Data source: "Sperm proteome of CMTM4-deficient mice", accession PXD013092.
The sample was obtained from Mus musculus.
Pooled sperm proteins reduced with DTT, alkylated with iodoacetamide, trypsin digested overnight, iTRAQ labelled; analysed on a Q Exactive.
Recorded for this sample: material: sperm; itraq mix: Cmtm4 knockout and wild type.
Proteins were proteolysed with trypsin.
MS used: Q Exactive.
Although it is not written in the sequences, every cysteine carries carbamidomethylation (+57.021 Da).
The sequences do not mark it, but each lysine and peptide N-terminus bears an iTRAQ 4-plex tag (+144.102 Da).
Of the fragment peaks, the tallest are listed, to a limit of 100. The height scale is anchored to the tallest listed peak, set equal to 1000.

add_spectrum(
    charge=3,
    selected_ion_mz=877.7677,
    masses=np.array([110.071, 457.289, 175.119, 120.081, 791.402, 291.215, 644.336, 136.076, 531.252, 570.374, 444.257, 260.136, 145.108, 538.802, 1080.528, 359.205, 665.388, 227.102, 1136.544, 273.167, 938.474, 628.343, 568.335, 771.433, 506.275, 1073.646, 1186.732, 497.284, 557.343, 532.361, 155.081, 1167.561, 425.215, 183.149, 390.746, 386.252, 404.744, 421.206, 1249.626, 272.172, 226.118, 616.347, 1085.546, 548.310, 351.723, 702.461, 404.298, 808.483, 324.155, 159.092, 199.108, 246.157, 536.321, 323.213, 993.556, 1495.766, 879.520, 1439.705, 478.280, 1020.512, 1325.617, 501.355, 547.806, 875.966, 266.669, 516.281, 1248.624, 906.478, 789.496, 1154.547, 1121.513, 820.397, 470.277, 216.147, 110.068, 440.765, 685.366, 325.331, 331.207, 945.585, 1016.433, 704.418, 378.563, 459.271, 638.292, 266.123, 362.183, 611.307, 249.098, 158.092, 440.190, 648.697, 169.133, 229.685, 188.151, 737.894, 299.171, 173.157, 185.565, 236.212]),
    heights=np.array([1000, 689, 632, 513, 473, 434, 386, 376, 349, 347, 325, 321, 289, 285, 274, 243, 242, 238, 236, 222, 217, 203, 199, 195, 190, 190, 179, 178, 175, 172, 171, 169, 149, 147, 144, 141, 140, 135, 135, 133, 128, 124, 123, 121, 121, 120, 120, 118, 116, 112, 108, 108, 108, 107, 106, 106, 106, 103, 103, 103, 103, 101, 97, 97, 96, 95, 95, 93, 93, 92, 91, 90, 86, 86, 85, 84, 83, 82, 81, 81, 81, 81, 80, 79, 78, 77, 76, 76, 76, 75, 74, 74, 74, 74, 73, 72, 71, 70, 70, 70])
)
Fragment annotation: 175.119 (y1); 272.172 (y2); 266.669 (y4^2+); 1080.528 (y9); 1167.561 (y10); 531.252 (b3); 644.336 (b4); 791.402 (b5); 938.474 (b6); 1085.546 (b7); 158.092 (y1-NH3); 246.157 (a1); 110.071 (imm H); 120.081 (imm F); 145.108 (intact tag)
Candidate peptides:
1. EQELFFFHELSPGSCFFLPR | 99%
Modified residues: only the fixed ones; Formula: C122[13C]3H175N28[15N]O32S; Monoisotopic mass: 2630.2750 Da; Precursor error: +2.4 ppm; Share of listed intensity explained: 29%; Cleavages seen: 10 of 19; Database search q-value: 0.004; Measured neutral mass: 2630.281 Da; Residues the ladder does not order: E1-E3, H8-L10, P12-F16, F17-L18